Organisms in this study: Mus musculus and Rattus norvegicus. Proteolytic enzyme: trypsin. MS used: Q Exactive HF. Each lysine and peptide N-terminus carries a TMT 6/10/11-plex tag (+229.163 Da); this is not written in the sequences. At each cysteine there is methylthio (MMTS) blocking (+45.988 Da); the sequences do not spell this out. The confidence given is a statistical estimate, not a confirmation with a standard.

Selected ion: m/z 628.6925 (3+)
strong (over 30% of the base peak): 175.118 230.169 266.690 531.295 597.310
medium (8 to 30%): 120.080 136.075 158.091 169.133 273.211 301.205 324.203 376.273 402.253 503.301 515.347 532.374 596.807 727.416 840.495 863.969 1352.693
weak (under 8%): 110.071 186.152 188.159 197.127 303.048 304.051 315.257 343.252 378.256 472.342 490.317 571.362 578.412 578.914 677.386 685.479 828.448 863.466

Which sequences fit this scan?
ATEPVISFYDKR (99%)

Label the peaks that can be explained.
175.118 y_1; 532.374 y_2; 266.690 y_2++; 324.203 y_3++; 677.386 y_9++; 301.205 b_1; 402.253 b_2; 531.295 b_3; 727.416 b_5; 840.495 b_6; 1352.693 b_10; 158.091 y_1-NH3; 515.347 y_2-NH3; 273.211 a_1; 503.301 a_3; 169.133 PV-CO internal; 197.127 PV internal; 120.080 F immonium; 136.075 Y immonium; 230.169 intact tag

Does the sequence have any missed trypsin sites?
1, on the C-terminal side of K11.

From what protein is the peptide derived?
Adenylate kinase isoenzyme 1 (Ak1, Q9R0Y5, Mus musculus), residues 156 to 167 (other genes whose proteins hold it: 2).

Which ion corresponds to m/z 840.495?
The ion b_6 gives the peak at m/z 840.495; it corresponds to the first 6 residues (ATEPVI), charge 1+.

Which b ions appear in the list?
b1, b2, b3, b5, b6 and b10.